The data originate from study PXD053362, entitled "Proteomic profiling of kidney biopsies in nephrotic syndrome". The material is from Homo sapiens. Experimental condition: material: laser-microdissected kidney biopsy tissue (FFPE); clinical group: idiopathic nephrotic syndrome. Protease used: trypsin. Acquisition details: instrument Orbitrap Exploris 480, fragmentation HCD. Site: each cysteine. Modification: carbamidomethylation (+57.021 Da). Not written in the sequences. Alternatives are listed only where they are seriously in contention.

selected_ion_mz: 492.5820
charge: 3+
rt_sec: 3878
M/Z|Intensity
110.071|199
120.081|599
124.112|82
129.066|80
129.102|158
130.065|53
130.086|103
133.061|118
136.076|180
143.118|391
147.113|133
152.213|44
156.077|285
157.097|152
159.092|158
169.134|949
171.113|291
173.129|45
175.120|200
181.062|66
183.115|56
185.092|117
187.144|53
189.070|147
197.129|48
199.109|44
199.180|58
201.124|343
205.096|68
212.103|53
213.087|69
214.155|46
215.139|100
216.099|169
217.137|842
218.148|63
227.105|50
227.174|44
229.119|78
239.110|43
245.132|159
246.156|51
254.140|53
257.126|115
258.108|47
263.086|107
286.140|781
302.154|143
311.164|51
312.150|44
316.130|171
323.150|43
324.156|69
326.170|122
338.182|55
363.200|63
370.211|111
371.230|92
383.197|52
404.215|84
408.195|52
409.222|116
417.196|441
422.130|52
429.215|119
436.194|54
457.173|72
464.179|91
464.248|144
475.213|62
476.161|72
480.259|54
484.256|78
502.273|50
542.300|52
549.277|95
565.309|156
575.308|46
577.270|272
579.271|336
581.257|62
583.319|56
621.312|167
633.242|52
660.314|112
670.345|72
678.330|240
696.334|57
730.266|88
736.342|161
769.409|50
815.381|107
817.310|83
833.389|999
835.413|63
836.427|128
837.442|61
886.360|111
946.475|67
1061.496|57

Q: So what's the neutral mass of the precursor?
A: A neutral mass of 1474.724 Da follows from (m/z − 1.00728) × 3.

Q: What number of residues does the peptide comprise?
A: Length: 14 residues.

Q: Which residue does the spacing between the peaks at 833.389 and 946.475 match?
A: It works out to 113.086, which fits leucine or isoleucine (L/I) (residue mass 113.084).

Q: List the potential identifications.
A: IMGLDLPDGGHLTH
P(correct): 99%

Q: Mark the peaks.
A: 156.077 [y1], 257.126 [y2], 129.066 [y2++], 370.211 [y3], 254.140 [y4++], 621.312 [y6], 311.164 [y6++], 736.342 [y7], 833.389 [y8], 417.196 [y8++], 946.475 [y9], 1061.496 [y10], 245.132 [b2], 302.154 [b3], 239.110 [y2-H2O], 815.381 [y8-H2O], 408.195 [y8-H2O++], 217.137 [a2], 286.140 [int. GLD], 326.170 [int. DLP], 409.222 [int. GHLT], 577.270 [int. PDGGHL], 110.071 [H immonium]

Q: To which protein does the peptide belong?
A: Serine hydroxymethyltransferase, cytosolic (SHMT1, P34896), residues 138 to 151; it is shared, with other genes numbering 1.

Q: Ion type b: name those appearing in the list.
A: b2 and b3.

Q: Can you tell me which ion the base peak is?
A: That's y8 at m/z 833.389, in other words the last 8 residues (PDGGHLTH), charge 1+.